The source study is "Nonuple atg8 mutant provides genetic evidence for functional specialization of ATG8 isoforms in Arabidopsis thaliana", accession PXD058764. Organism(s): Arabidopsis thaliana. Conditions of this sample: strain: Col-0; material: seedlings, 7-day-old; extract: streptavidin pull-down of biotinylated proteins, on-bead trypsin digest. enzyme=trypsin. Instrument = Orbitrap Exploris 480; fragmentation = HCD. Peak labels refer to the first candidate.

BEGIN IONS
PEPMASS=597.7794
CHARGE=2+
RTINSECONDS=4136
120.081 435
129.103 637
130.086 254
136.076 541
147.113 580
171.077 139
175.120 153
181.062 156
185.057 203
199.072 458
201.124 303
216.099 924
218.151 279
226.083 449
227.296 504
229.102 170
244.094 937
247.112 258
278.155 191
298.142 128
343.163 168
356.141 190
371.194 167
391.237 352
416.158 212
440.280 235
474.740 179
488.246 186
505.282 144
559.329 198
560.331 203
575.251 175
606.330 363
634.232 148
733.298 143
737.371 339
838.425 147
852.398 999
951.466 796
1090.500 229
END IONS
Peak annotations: 147.113 is y1; 278.155 is y2; 391.237 is y3; 505.282 is y4; 606.330 is y5; 737.371 is y6; 852.398 is y7; 951.466 is y8; 244.094 is b2; 343.163 is b3; 129.103 is y1-H2O; 130.086 is y1-NH3; 226.083 is b2-H2O; 216.099 is a2
Leading candidate: NEVDMTNLMK
Assignment confidence: 99%
Molecular formula: C48H83N13O18S2
Precursor mass error: +1.8 ppm
Matched intensity: 54%
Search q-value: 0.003